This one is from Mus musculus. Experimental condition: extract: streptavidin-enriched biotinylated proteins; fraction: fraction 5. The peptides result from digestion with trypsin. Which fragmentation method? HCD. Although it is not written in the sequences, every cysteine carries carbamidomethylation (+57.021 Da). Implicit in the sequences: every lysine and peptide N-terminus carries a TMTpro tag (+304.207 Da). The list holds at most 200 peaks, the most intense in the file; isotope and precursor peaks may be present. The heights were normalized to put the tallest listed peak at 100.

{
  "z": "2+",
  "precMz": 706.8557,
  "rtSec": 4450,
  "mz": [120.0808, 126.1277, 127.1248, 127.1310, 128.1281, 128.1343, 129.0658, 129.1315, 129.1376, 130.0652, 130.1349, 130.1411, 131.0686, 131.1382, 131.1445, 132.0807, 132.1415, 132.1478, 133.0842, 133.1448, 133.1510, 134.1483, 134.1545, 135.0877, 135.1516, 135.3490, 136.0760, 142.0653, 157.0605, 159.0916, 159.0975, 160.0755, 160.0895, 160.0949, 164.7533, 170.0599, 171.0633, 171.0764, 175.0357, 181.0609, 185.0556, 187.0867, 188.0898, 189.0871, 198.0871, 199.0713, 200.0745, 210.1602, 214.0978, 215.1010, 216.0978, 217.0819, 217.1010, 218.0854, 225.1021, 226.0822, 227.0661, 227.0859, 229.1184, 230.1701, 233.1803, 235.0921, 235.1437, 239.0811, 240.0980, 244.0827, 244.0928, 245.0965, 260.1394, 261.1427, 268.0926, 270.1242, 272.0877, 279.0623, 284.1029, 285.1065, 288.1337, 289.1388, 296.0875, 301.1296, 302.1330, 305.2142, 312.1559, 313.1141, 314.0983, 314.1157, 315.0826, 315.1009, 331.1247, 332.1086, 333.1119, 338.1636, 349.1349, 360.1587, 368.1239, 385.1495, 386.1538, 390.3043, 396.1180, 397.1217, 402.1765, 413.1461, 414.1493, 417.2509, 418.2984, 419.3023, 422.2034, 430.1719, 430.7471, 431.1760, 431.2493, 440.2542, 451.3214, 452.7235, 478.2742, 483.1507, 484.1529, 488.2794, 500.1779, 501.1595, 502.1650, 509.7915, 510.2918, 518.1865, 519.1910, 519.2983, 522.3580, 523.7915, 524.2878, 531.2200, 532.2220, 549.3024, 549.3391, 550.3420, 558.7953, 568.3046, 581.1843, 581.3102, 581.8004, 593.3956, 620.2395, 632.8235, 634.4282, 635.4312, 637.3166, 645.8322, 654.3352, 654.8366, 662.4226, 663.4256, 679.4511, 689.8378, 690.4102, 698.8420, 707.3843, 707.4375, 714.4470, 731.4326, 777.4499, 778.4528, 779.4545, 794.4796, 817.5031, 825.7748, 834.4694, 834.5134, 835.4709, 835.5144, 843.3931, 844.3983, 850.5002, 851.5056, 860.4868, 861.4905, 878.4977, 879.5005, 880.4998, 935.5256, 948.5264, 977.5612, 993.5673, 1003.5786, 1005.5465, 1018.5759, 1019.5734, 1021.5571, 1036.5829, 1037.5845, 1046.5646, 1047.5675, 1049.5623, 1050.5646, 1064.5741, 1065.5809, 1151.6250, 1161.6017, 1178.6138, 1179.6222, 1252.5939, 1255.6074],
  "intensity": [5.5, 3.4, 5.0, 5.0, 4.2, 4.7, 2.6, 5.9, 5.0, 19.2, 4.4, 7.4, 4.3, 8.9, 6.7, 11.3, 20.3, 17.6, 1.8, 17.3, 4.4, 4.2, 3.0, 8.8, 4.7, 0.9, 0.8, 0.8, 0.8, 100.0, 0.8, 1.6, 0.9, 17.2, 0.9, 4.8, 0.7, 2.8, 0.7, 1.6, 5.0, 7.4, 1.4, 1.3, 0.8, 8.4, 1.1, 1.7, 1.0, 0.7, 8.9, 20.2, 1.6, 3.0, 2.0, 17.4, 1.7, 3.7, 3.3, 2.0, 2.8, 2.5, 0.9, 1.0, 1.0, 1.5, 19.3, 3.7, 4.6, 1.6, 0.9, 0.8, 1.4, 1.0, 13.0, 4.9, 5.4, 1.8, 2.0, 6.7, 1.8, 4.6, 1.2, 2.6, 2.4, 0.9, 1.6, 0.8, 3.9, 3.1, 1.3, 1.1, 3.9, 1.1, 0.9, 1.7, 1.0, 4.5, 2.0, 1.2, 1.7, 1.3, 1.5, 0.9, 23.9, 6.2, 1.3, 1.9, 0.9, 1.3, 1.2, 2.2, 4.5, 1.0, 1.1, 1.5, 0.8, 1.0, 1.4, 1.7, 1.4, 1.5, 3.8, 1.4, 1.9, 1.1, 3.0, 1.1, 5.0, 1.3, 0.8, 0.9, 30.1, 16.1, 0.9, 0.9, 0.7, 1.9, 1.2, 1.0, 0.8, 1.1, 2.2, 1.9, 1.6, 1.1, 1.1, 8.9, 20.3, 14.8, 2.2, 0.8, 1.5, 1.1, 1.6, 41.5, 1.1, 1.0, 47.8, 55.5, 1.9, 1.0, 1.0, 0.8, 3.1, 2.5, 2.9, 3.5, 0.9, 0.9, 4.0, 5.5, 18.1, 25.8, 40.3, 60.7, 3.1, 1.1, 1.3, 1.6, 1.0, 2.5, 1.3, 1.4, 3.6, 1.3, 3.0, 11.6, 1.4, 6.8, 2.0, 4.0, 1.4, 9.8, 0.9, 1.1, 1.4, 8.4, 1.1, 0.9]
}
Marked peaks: 235.09 [y2 +ES], 349.13 [y3 +N], 418.30 [b1 +L], 549.34 [b2 +M], 662.42 [b3 +L], 777.45 [b4 +D], 878.50 [b5 +T], 1064.57 [b6 +W], 1178.61 [b7 +N], 217.08 [y2-H2O], 331.12 [y3-H2O], 332.11 [y3-NH3], 518.19 [y4-NH3], 860.49 [b5-H2O], 1046.56 [b6-H2O], 1161.60 [b7-NH3], 390.30 [a1], 634.43 [a3], 850.50 [a5], 1036.58 [a6], 216.10 [int. NE-CO], 226.08 [int. NE-H2O], 229.12 [int. LD], 244.09 [int. NE], 260.14 [int. TW-CO], 270.12 [int. TW-H2O], 288.13 [int. TW], 301.13 [int. WN], 360.16 [int. MLD], 402.18 [int. TWN], 430.17 [int. WNE], 531.22 [int. TWNE], 159.09 [W immonium], 305.21 [whole tag], 126.13 [reporter], 127.12 [reporter], 127.13 [reporter], 128.13 [reporter], 128.13 [reporter], 129.13 [reporter], 129.14 [reporter], 130.13 [reporter], 130.14 [reporter], 131.14 [reporter], 131.14 [reporter], 132.14 [reporter], 132.15 [reporter], 133.14 [reporter], 133.15 [reporter], 134.15 [reporter], 134.15 [reporter], 135.15 [reporter], 217.10 [int. NE-CO 13C], 218.09 [y2-H2O 13C], 227.09 [int. NE-H2O 13C], 245.10 [int. NE 13C], 261.14 [int. TW-CO 13C], 289.14 [int. TW 13C], 302.13 [int. WN 13C], 333.11 [y3-NH3 13C], 419.30 [b1 13C], 532.22 [int. TWNE 13C], 550.34 [b2 13C], 663.43 [b3 13C]
Top hit: LMLDTWNES
Match confidence: 0.99
Modifications: only the fixed ones | Elemental formula: C56[13C]7H98N12[15N]2O20S | Precursor mass error: -0.7 ppm | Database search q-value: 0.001 | Species: Mus musculus | Measured neutral mass: 1411.697 Da